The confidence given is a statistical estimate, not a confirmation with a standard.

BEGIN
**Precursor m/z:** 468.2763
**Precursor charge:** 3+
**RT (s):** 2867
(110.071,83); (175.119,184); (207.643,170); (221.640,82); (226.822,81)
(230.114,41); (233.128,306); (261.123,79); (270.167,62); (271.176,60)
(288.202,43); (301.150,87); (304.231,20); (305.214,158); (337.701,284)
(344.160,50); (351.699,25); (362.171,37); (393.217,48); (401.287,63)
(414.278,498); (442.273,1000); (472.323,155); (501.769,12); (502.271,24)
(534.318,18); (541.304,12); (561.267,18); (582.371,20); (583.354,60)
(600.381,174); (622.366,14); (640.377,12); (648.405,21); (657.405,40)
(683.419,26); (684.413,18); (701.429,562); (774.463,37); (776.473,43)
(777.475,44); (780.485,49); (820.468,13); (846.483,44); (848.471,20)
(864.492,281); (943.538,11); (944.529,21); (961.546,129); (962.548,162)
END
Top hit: [+304.2071]-HPYTQALLR
P(correct): 50%
Alternative assignments: [+304.2071]-HPYTQALIR (50%)
The I/L forms fit the peaks equally well.
Fragment matches, taking the likeliest candidate:
imm H: 110.071
y1+: 175.119
b1++: 221.640
int(TQ): 230.114
int(PY-CO): 233.128
int(PY): 261.123
b2++: 270.167
y2-NH3+: 271.176
y2+: 288.202
int(TQA): 301.150
intact tag: 305.214
int(PYT-H2O): 344.160
b3++: 351.699
int(PYT): 362.171
b4-H2O++: 393.217
y3+: 401.287
a1+: 414.278
b1+: 442.273
y4+: 472.323
b6++: 501.769
int(PYTQA): 561.267
y5-NH3+: 583.354
y5+: 600.381
y6-H2O+: 683.419
y6+: 701.429
y7-H2O+: 846.483
y7+: 864.492
y8-H2O+: 943.538
y8+: 961.546

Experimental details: Proteins were subjected to digestion with trypsin. Instrument for these spectra: Orbitrap Fusion Lumos.